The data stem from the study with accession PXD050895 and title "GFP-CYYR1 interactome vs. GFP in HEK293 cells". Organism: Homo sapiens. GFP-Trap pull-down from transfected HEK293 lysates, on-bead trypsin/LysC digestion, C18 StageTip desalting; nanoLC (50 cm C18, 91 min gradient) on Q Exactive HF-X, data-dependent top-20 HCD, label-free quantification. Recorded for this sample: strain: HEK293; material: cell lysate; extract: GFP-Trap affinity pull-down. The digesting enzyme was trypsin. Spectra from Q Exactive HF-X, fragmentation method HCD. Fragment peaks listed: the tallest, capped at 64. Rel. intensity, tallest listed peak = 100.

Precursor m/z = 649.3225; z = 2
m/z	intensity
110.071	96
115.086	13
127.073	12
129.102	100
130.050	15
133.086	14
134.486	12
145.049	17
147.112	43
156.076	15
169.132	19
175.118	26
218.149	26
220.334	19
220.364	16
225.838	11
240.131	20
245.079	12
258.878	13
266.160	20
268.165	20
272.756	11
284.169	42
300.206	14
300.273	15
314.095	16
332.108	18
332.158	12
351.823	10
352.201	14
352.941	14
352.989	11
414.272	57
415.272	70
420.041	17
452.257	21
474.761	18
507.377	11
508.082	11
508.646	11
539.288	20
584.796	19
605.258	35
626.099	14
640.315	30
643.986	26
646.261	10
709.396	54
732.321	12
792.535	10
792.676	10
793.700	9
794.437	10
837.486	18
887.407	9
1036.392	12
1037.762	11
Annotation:
mz,ion
147.11,y1
284.17,y2
452.26,y4
539.29,y5
709.40,y7
837.49,y8
584.80,y11++
130.05,b1
332.11,b3
646.26,b6
129.10,y1-H2O
266.16,y2-H2O
474.76,y9-H2O++
314.10,b3-H2O
640.32,prec-H2O++
110.07,imm H
Top hit: [+42.0106]-SSDEKGISPAHK [99%]
Matched intensity: 44% | Bonds covered: 9 of 11 | Protein match: Oxysterol-binding protein-related protein 6 (OSBPL6, Q9BZF3) | Neutral mass: 1296.630 Da